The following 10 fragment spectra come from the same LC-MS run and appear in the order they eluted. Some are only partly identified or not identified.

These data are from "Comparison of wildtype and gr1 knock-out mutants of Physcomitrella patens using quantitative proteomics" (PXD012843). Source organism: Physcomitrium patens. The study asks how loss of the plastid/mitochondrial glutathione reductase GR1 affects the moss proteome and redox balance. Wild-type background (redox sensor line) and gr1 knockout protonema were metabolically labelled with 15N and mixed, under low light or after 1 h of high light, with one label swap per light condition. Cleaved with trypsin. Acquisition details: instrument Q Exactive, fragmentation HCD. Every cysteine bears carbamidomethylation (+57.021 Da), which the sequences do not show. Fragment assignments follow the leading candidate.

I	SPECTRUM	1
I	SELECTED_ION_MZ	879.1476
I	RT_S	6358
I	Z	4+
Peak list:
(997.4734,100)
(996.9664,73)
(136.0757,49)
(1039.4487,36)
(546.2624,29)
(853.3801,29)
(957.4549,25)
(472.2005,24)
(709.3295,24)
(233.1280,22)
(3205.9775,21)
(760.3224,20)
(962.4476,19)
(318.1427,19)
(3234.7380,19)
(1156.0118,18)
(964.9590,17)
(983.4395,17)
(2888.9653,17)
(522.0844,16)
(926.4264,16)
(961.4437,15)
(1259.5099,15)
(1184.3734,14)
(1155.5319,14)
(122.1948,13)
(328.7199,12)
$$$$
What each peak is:
546.26 → y5
709.33 → y6
853.38 → y8
1039.45 → y10
760.32 → y14^2
957.45 → b8
961.44 → b18^2
996.97 → b19^2
1155.53 → b22^2
318.14 → internal-PYG
136.08 → Imm-Y
997.47 → b19^2+i
Suggested sequence: YGSNLEHRPPPM[Oxidation]PVSGDAAPYGYGEGSYGQEGR selected as M+2
Match confidence: 90%

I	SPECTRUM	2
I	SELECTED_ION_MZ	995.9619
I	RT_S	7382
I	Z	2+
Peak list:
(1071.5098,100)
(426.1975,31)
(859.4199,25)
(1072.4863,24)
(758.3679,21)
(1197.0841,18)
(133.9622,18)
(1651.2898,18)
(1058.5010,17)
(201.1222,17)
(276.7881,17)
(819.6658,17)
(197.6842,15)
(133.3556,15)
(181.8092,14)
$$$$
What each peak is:
758.37 → y7
859.42 → y8
1071.51 → y10
201.12 → b2
426.20 → b5-H2O
Suggested sequence: SIDAGAAEGFPDTPEEAANK selected as M+1
Match confidence: 60%
Not ruled out: anything else 40%

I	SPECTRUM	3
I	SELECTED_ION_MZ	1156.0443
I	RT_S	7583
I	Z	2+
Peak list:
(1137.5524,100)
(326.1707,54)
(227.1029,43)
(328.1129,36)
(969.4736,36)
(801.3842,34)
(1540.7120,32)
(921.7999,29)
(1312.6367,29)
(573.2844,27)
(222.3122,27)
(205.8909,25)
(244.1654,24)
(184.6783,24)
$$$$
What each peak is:
244.17 → y2
573.28 → y5
801.38 → y7
969.47 → y9
1137.55 → y11
1540.71 → y16
328.11 → b3-H2O
227.10 → internal-PE
326.17 → internal-VPE
Suggested sequence: EESVPEVASASSPAPAPMAEEPK selected as M+1
Match confidence: 90%

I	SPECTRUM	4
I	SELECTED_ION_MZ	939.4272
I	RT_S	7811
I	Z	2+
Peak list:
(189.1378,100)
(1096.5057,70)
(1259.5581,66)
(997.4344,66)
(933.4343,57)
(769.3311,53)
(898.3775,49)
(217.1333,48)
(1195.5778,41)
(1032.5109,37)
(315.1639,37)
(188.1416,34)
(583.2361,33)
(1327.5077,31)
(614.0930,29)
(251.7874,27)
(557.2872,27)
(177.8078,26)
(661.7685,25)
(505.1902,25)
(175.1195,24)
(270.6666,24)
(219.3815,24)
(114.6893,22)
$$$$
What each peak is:
175.12 → y1
769.33 → y6
898.38 → y7
997.43 → y8
1096.51 → y9
1259.56 → y10
505.19 → b5
1032.51 → y9-CH4SO
1195.58 → y10-CH4SO
Suggested sequence: SSENSLYVVEGM[Oxidation]QFDR selected as M+1
Match confidence: 90%

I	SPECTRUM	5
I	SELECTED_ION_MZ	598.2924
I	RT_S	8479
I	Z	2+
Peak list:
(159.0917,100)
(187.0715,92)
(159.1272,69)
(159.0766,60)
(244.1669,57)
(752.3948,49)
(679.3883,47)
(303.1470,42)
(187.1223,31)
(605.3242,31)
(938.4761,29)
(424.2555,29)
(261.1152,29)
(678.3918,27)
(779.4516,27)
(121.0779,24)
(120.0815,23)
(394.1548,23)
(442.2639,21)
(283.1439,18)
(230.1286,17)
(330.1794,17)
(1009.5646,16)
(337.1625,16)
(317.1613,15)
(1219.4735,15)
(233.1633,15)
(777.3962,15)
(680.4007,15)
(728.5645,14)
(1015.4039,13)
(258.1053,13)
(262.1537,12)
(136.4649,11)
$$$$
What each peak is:
244.17 → y2
442.26 → y4
605.32 → y5
752.39 → y6
938.48 → y7
187.07 → b2
258.11 → b3
424.26 → y4-H2O
159.08 → a2
120.08 → Imm-F
159.09 → Imm-W
Suggested sequence: DAAWFYPTPK
Match confidence: 99%

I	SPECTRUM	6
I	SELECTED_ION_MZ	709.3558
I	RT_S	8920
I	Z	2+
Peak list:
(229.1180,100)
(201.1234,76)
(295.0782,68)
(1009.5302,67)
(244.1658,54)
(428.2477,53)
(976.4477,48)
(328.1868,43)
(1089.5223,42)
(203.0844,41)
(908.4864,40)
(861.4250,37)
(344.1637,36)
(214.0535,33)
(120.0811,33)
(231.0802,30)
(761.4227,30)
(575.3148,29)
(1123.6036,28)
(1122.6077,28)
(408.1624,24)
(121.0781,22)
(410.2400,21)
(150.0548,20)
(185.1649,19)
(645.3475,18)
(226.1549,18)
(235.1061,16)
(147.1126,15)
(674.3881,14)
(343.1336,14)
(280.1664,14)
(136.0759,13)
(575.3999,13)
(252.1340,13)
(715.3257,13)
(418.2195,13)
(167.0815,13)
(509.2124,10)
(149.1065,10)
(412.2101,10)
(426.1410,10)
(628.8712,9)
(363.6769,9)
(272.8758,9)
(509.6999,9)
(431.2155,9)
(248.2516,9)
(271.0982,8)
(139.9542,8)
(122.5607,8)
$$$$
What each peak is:
418.22 → y3
645.35 → y6
861.43 → y8
431.22 → y8^2
976.45 → y9
1089.52 → y10
229.12 → b2
328.19 → b3
201.12 → a2
Suggested sequence: DIVIDSEAGVWGR selected as M+1
Match confidence: 90%

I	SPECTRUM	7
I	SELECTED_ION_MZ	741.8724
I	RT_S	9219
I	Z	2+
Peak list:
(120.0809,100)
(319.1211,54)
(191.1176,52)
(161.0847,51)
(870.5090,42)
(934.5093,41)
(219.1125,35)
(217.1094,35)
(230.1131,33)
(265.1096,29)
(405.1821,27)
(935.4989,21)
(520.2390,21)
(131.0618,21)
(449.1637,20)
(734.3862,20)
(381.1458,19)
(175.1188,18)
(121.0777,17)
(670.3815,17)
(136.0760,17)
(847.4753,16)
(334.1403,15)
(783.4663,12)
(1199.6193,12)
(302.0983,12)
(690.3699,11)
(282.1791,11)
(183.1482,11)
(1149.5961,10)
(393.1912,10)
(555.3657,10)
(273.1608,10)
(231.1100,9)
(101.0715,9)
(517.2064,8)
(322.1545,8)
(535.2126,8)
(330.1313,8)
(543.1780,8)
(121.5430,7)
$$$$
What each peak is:
175.12 → y1
322.15 → y2
393.19 → y3
734.39 → y6
847.48 → y7
934.51 → y8
219.11 → b2
334.14 → b3
449.16 → b4
783.47 → y7-CH4SO
870.51 → y8-CH4SO
1199.62 → y11-CH4SO
191.12 → a2
302.10 → internal-ADD
330.13 → internal-DDV
120.08 → Imm-F
Suggested sequence: FADDVSLDIIAM[Oxidation]R selected as M+1
Match confidence: 99%

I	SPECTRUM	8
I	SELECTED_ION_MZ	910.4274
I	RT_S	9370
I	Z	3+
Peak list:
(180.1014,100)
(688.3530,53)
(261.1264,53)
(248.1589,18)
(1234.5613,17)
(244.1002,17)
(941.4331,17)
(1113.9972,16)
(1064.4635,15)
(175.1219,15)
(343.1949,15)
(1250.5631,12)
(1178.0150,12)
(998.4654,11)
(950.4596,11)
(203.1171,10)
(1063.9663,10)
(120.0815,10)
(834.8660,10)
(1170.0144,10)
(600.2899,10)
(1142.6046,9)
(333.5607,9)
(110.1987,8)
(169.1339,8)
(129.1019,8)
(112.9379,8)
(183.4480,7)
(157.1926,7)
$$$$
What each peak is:
248.16 → y2
688.35 → y6
950.46 → y8
1114.00 → y19^2
1178.02 → y20^2
1234.56 → y21^2
261.13 → b2
129.10 → y1-H2O
998.47 → b9-H2O
343.19 → internal-IQT
120.08 → Imm-F
Suggested sequence: LM[Oxidation]IQTMNPADENKFEFDPLDDTK selected as M+1
Match confidence: 90%

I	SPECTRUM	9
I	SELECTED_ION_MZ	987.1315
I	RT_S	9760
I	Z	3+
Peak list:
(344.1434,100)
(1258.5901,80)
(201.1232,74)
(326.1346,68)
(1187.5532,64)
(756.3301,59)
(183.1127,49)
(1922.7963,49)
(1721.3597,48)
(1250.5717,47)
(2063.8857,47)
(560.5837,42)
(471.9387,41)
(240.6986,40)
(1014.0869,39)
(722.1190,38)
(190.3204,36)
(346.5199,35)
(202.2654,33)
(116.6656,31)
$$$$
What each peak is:
756.33 → y6
1187.55 → y10
1258.59 → y11
344.14 → b3
326.13 → b3-H2O
201.12 → a2
Suggested sequence: EVDVQDTNSLEIDELANFAVSEHNNR selected as M+1
Match confidence: 60%
Not ruled out: anything else 40%

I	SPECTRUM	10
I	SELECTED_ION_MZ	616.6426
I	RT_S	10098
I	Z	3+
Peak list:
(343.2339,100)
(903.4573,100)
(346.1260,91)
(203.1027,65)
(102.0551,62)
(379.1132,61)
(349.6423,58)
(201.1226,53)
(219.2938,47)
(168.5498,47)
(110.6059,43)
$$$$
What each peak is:
343.23 → y3
903.46 → y9
346.13 → b3
203.10 → a2
201.12 → internal-LS
102.06 → Imm-E
Suggested sequence: TEDLWSVLSEESGAPVK selected as M+1
Match confidence: 60%
Not ruled out: anything else 40%